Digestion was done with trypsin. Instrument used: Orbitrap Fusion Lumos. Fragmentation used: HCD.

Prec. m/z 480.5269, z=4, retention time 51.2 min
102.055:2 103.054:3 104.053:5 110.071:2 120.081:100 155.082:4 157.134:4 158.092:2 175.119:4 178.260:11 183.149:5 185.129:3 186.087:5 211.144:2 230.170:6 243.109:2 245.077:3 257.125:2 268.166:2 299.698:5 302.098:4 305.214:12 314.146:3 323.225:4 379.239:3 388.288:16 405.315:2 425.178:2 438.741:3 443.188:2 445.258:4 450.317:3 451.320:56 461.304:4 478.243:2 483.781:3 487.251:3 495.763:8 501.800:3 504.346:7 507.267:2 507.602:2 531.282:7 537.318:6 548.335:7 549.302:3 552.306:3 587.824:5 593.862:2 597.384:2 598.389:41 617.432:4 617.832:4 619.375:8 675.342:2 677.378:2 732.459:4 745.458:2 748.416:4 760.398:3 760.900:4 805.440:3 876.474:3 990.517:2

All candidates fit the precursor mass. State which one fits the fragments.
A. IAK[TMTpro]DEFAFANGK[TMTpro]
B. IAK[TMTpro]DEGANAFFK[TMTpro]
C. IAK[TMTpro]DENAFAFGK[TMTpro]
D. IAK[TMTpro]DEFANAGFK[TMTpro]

Selected: B, IAK[TMTpro]DEGANAFFK[TMTpro]. Ion matches (b and y): 4 for A, 9 for B, 4 for C and 6 for D.

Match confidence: 99%
Fragment assignments: imm E at 102.06; imm F at 120.08; a2 at 157.13; int AN-CO at 158.09; b2 at 185.13; int AN at 186.09; int GAN at 243.11; int DE at 245.08; int ANA at 257.13; y2++ at 299.70; int DEG at 302.10; tag ion at 305.21; int GANA at 314.15; y1 at 451.32; int AK[TMTpro] at 504.35; int K[TMTpro]D at 548.34; b8++ at 552.31; b9++ at 587.82; y2 at 598.39; b3 at 617.43; int AK[TMTpro]D at 619.38; int K[TMTpro]DE at 677.38; b4 at 732.46; y3 at 745.46; int AK[TMTpro]DE at 748.42